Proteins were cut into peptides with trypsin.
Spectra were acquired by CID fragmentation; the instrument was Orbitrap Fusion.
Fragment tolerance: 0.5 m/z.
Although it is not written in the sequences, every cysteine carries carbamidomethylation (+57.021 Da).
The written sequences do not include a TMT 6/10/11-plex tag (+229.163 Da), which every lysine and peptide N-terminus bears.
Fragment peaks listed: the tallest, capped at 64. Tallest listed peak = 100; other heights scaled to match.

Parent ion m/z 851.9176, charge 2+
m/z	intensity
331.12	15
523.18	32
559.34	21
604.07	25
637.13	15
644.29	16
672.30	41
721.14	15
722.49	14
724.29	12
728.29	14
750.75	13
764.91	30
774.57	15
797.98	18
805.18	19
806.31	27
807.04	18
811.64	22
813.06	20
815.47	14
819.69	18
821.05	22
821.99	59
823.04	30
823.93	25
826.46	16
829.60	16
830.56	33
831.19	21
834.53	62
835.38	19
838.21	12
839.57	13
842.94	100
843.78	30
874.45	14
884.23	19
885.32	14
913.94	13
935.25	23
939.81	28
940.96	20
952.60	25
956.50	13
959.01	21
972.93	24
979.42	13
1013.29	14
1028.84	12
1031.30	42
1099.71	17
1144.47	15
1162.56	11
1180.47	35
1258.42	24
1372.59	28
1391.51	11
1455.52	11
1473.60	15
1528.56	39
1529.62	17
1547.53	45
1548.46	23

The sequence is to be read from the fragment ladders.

The 2+ precursor at m/z 851.9176 corresponds to a neutral mass of 1701.821 Da.

Reading the y ions from the C-terminus, with water plus a proton (19.018) as the start:
y(n) 523.18: +504.16 = maybe F + K(+229.16), or K(+229.16) + M(+15.99); order not shown
y(n) 637.13: +113.95 = N
y(n) 724.29: +87.16 = S
y(n) 884.23: +159.94 = C(+57.02)
y(n) 1031.30: +147.07 = F
y(n) 1144.47: +113.17 = L/I
y(n) 1258.42: +113.95 = N
y(n) 1372.59: +114.17 = N
End of the y ladder to MH+: 330.24 = T with the terminal +229.16

b-ion series, N-terminus onward, starting at 1.007 (a proton):
b1 331.12: +330.11 = T with the terminal +229.16
b3 559.34: +228.22 = maybe D + L/I, or E + V, or M + P, or N + N; order not shown
b4 672.30: +112.96 = L/I
b6 979.42: +307.12 = maybe C(+57.02) + F, or C(+57.02) + M(+15.99); order not shown
b8 1180.47: +201.05 = maybe N + S; order not shown
b10 1391.51: +211.04 = maybe N + P; order not shown
b11 1528.56: +137.05 = H
Subtract the last b ion from the whole peptide (MH+, less water): 156.26 = R

Sequence with mass gaps: TNNLFCSN(211.04 Da)HR. Any L could be I.

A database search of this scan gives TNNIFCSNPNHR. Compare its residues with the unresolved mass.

- PN: calculated 211.096, observed 211.04
Its calculated mass is 1701.821 Da, and the precursor gives 1701.821.

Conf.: very high
Explained peaks:
331.12 → b1
523.18 → y4
559.34 → b3
637.13 → y5
644.29 → a4
672.30 → b4
724.29 → y6
764.91 → b11^2+
842.94 → precursor-H2O^2+
884.23 → y7
885.32 → y7 isotope
979.42 → b6
1013.29 → y8-H2O
1031.30 → y8
1144.47 → y9
1162.56 → b8-H2O
1180.47 → b8
1258.42 → y10
1372.59 → y11
1391.51 → b10
1528.56 → b11
1529.62 → b11 isotope